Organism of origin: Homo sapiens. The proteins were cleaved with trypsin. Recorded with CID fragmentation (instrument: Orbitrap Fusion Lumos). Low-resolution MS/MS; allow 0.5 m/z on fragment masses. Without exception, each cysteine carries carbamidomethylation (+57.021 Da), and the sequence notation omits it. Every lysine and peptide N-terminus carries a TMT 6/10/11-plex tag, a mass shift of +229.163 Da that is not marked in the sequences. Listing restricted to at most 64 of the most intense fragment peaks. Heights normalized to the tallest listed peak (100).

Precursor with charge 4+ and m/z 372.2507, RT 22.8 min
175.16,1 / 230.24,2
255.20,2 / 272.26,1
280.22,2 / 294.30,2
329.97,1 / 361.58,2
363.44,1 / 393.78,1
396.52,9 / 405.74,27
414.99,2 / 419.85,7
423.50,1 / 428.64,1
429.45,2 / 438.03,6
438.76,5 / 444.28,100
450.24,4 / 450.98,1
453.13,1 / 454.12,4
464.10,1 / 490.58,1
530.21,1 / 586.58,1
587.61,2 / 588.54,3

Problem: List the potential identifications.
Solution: KAGAAKPR, 99%

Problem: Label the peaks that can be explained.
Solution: b6^3+ or y6-H2O^2+ = 405.74; y7^2+ = 450.24; y2-NH3 = 255.20; b1^2+ = 294.30

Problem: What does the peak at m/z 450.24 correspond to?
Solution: The signal at m/z 450.24 corresponds to y7^2+, namely the last 7 residues (AGAAKPR), charge 2+.

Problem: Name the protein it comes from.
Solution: Histone H1.3 (H1-3, P16402), residues 123 to 130.

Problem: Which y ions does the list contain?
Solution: y7.

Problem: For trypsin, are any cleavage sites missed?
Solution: Cleavage was missed after K1, for a total of 1.